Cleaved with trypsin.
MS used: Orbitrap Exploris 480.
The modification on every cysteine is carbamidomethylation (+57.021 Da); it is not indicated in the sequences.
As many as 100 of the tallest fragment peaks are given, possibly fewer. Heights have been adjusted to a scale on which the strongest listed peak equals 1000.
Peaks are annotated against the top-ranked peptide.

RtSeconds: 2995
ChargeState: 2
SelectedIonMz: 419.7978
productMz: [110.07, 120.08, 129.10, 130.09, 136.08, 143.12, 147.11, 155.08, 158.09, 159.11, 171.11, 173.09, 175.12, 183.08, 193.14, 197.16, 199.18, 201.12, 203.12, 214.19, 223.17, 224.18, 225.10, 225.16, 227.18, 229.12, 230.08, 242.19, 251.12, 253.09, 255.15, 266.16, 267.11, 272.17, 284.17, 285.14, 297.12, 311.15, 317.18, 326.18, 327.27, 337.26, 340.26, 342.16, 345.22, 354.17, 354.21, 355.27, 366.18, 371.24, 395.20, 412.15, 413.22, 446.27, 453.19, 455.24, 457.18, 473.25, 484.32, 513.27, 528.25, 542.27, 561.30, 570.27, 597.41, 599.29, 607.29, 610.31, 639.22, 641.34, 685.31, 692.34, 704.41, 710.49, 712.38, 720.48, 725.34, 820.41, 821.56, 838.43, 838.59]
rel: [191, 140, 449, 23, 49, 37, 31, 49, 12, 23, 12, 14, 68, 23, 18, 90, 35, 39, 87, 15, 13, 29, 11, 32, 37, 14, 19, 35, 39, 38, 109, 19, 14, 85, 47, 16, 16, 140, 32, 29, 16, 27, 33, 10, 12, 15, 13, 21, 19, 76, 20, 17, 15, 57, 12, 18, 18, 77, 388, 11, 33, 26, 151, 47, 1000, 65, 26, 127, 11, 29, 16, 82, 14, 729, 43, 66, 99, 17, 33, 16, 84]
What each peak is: 175.12 (y1 +R), 272.17 (y2 +P), 371.24 (y3 +V), 484.32 (y4 +L), 597.41 (y5 +I), 710.49 (y6 +L), 242.19 (b2 +KL), 355.27 (b3 +I), 158.09 (y1-NH3), 255.15 (y2-NH3), 354.21 (y3-NH3), 224.18 (b2-H2O), 225.16 (b2-NH3), 337.26 (b3-H2O), 214.19 (a2), 327.27 (a3), 838.59 (p), 199.18 (int LI-CO), 227.18 (int LI), 340.26 (int LIL)
Candidate sequences:
#1 KLILVPR: 0.99
PTMs: none; Order not fixed by the main ion series: none